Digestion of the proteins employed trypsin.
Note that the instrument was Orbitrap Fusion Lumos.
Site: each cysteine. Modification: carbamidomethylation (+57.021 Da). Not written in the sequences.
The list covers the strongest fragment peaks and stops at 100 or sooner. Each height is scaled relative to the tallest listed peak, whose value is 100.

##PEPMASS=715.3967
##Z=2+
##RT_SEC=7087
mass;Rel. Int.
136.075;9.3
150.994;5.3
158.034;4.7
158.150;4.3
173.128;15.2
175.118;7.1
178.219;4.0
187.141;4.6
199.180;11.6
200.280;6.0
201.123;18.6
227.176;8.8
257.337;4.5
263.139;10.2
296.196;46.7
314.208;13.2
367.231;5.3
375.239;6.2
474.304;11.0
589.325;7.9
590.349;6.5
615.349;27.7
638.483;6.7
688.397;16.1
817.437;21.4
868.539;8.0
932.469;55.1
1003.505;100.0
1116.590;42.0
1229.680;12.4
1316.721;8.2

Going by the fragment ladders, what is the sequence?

With a charge of 2+, the precursor at m/z 715.3967 amounts to 1428.779 Da as a neutral molecule.

y series | from C-terminus | start H2O + H+ (19.018):
y1 175.118: +156.100 = R
y3 375.239: +200.121 = a mass that would fit L/I + S, or T + V
y4 474.304: +99.065 = V
y5 589.325: +115.021 = D
y6 688.397: +99.072 = V
y7 817.437: +129.040 = E
y8 932.469: +115.032 = D
y9 1003.505: +71.036 = A
y10 1116.590: +113.085 = L/I
y11 1229.680: +113.090 = L/I
y12 1316.721: +87.041 = S
Interval from the last y ion to the full peptide (MH+): 113.07 = L/I

The b ladder begins at 1.007 (a proton) and is read from the N-terminus:
b2 201.123: +200.116 = a mass that would fit L/I + S, or T + V
b3 314.208: +113.085 = L/I

Result: LSLLADEVDV(200.121 Da)R, incomplete where a mass is shown. L stands for leucine or isoleucine, which have the same mass.

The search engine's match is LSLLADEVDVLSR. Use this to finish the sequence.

LS accounts for the 200.121 gap (calc. 200.116).
Whole peptide: calculated 1428.782 Da, measured 1428.779.

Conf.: confident
Labelled peaks: 175.118 -> y1 | 375.239 -> y3 | 474.304 -> y4 | 589.325 -> y5 | 688.397 -> y6 | 817.437 -> y7 | 932.469 -> y8 | 1003.505 -> y9 | 1116.590 -> y10 | 1229.680 -> y11 | 615.349 -> y11²⁺ | 1316.721 -> y12 | 201.123 -> b2 | 314.208 -> b3 | 296.196 -> b3-H2O | 173.128 -> a2 | 199.180 -> int. LL-CO | 227.176 -> int. LL